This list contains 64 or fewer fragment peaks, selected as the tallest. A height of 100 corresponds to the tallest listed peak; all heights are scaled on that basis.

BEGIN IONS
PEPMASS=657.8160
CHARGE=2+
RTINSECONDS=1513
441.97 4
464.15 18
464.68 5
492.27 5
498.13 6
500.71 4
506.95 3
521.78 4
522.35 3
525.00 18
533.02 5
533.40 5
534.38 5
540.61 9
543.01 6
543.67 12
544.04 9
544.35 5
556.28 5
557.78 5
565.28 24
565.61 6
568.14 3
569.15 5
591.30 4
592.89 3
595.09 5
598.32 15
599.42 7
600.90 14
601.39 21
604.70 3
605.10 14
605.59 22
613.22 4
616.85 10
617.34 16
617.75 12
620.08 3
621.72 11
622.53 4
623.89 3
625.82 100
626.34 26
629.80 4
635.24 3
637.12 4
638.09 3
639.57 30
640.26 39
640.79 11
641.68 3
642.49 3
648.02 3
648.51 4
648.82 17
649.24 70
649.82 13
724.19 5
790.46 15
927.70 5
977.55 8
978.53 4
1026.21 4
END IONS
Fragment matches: 649.24 precursor-H2O²⁺; 565.28 y10²⁺; 525.00 b5; 790.46 y7; 600.90 y11²⁺; 492.27 y4; 724.19 b7; 591.30 y5; 635.24 b6-H2O
Best candidate: NASDHQAVM(ox)GLR (99%)
Mods: oxidation on M9 | Monoisotopic mass: 1313.6146 Da | Explained intensity: 22% | Cleavages seen: 5 of 11 | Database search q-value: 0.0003

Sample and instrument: Taxon: Arabidopsis thaliana. Seedlings grown 12 days on Cu-sufficient or Cu-deficient plates; TST-AGO1 complexes purified on Strep-Tactin XT; short SDS-PAGE, in-gel trypsin digestion, C18 desalting; nanoLC C18 60 min gradient, Orbitrap Fusion positive DDA Top50 with CID ion-trap MS/MS. Sample conditions: strain: Col-0; material: seedlings; time: 12 days growth; extract: Strep-Tactin affinity purification of TST-AGO1 complexes. Protein digestion was performed with trypsin. Fragmentation: CID; instrument: Orbitrap Fusion. MS2 resolution: low (0.5 m/z tolerance).